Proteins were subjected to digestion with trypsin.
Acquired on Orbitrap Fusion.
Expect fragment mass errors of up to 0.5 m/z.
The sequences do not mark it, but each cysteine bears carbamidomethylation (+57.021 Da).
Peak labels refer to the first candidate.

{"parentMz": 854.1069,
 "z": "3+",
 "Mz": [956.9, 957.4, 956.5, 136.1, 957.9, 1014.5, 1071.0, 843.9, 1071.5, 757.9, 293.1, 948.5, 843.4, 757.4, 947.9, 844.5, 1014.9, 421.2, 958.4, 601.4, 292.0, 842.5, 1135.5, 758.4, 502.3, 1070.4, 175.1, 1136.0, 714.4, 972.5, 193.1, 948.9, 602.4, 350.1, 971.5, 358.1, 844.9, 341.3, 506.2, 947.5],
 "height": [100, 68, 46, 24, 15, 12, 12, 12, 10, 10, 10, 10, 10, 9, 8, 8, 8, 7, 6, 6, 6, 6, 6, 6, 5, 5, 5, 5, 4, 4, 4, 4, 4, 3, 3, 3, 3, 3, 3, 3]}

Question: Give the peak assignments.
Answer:
175.1,y1 +R
502.3,y4 +TLI
601.4,y5 +V
714.4,y6 +L
842.5,y7 +Q
971.5,y8 +E
757.9,y12^2+
843.9,y14^2+ +GD
956.9,y16^2+ +PE
1014.5,y17^2+ +D
1071.0,y18^2+ +L
1135.5,y19^2+ +E
292.0,b3 +AGY
421.2,b4 +E
947.5,y16-H2O^2+
1071.5,b19-H2O^2+
136.1,Y immonium

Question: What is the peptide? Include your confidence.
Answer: AGYELDPEGDRSWLEQLVTLIR 0.99

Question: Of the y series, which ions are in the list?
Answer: y1, y4, y5, y6, y7, y8, y12, y14, y16, y17, y18 and y19.

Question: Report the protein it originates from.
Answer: Glutamate--tRNA ligase (gltX, Q119Z5), residues 343 to 364.